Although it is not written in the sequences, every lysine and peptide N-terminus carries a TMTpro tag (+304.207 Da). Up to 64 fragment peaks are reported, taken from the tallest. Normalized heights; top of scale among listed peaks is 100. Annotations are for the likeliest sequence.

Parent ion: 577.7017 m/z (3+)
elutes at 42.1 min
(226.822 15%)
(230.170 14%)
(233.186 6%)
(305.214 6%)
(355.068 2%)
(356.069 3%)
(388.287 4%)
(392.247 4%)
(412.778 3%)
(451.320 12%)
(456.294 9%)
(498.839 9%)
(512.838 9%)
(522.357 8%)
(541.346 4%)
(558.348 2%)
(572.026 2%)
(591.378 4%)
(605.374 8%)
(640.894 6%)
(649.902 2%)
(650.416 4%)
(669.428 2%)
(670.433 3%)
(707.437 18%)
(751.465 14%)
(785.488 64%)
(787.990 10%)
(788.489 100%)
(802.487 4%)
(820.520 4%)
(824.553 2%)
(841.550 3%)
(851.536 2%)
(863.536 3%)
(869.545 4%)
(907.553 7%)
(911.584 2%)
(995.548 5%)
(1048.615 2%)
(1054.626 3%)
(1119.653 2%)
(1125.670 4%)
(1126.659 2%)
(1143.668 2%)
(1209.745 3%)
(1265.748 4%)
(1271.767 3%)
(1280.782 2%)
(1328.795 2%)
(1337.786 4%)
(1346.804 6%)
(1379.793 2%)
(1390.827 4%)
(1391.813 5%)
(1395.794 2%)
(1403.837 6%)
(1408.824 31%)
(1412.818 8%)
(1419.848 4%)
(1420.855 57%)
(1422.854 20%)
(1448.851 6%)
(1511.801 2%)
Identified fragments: y1 at 451.320; y2 at 522.357; y3 at 650.416; y4 at 707.437; y5 at 820.520; y6 at 907.553; y7²⁺ at 670.433; b1 at 392.247; b2 at 824.553; b2²⁺ at 412.778; b3 at 911.584; b3²⁺ at 456.294; b4²⁺ at 512.838; b5²⁺ at 541.346; b6 at 1209.745; b6²⁺ at 605.374; b7 at 1280.782; b7²⁺ at 640.894; prec-NH3³⁺ at 572.026; whole tag at 305.214
Shortlist:
  SKSIGQAK (99%)
Chemical formula: C58[13C]21H138N14[15N]6O21
Theoretical neutral mass: 1730.0872 Da
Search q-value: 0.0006
Order taken from the database: none

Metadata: Cleaved with trypsin. The peptides were measured on Orbitrap Fusion Lumos.